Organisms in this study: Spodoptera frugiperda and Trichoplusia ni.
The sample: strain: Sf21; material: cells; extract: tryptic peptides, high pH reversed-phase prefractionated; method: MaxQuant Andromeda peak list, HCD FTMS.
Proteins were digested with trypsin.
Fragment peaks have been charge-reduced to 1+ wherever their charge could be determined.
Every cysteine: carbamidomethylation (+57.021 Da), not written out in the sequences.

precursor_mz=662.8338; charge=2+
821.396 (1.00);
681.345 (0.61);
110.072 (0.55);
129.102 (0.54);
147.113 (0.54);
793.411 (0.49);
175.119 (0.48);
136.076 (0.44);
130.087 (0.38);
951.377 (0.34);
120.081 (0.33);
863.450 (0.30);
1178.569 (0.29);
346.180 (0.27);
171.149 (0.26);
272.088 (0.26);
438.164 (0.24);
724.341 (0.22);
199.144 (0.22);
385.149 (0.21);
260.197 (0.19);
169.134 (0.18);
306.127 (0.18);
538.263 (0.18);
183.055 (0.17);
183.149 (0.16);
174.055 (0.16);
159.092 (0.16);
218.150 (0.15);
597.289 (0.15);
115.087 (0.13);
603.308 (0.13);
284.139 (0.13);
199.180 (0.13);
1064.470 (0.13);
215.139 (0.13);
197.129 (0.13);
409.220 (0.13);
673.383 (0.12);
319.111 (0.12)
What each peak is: {"y1 +K": 147.113, "y2 +A": 218.150, "y5 +TYD": 597.289, "y7 +PV": 793.411, "b2 +VV": 199.144, "b3 +M[Oxidation]": 346.180, "y1-18": 129.102, "y1-17": 130.087, "a2": 171.149, "immonium Y": 136.076, "immonium W": 159.092}
What it could be:
  VVM[Oxidation]WPVTYDAK 99%
Formula: C62H93N13O17S; Monoisotopic mass: 1323.6533 Da; Intensity explained: 33%; Bonds covered: 6 of 10; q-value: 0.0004; Protein match: Alpha 1,6-fucosyltransferase (R4L884); Protein's organism: Spodoptera frugiperda